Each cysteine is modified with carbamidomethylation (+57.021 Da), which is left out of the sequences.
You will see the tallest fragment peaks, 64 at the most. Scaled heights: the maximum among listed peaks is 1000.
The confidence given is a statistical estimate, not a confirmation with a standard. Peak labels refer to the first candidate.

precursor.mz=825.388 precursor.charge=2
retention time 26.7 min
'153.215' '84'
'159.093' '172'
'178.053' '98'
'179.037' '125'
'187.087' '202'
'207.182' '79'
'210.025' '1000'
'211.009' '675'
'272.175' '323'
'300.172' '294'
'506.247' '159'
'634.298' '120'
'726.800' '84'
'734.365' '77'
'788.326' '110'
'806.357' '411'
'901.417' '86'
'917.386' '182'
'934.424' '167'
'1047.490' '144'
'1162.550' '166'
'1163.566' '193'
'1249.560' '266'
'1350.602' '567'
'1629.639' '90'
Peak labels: 506.247 [y(4)]; 634.298 [y(5) +Q]; 806.357 [y(7) +GD]; 934.424 [y(8) +Q]; 1047.490 [y(9) +L]; 1249.560 [y(11) +SD]; 1350.602 [y(12) +T]; 300.172 [b(2) +LW]; 917.386 [y(8)-NH3]; 272.175 [a(2)]; 159.093 [imm(W)]
Sequence: LWTSDLQGDQTEEK
Confidence: confident
Mods: none
Formula: C70H108N18O28
Intensity explained: 48%
Bond coverage: 7 of 13
Cleavage: one end was not made by the enzyme
Residues whose order the peaks leave open: L1-W2, S4-D5, G8-D9, T11-K14

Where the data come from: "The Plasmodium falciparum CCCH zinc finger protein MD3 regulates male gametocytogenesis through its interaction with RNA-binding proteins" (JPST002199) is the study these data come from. Recorded for this sample: organism: Plasmodium falciparum. Digestion was done with trypsin. Fragmentation | HCD.